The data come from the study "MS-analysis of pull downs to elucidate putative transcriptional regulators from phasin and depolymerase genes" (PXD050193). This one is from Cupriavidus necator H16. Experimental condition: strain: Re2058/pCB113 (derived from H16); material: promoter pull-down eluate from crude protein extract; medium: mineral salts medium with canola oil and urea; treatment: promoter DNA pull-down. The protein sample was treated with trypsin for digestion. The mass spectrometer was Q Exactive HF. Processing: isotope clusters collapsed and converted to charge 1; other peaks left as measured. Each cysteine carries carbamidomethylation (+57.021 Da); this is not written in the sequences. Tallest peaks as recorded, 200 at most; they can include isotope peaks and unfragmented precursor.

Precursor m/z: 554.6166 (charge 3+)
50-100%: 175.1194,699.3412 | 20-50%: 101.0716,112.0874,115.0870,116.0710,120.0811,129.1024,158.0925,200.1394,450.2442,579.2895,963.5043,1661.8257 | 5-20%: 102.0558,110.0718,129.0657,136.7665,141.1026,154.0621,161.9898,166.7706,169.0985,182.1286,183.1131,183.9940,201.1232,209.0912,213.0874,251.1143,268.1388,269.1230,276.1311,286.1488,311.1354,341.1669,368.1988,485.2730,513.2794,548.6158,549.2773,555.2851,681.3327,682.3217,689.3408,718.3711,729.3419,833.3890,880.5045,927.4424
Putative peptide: QREVADLDREFQR
Match probability: 0.99
Modified residues: none
Mass error: -0.1 ppm
Matched intensity: 61%
Cleavages seen: 7 of 12
Organism: Cupriavidus necator
Precursor neutral mass: 1660.828 Da
Order not shown by the fragments: Q1-R2, E3-V4, A5-D6, L7-D8, F11-Q12
Interpreted peaks:
  175.1194 y1
  450.2442 y3
  579.2895 y4
  368.1988 y5^2
  963.5043 y7
  689.3408 y11^2
  513.2794 b4
  699.3412 b6
  927.4424 b8
  158.0925 y1-NH3
  286.1488 y2-NH3
  718.3711 y5-NH3
  833.3890 y6-NH3
  268.1388 b2-NH3
  681.3327 b6-H2O
  682.3217 b6-NH3
  341.1669 b6-H2O^2
  101.0716 a1
  548.6158 p-H2O^3
  102.0558 immonium E
  112.0874 immonium R-NH3
  120.0811 immonium F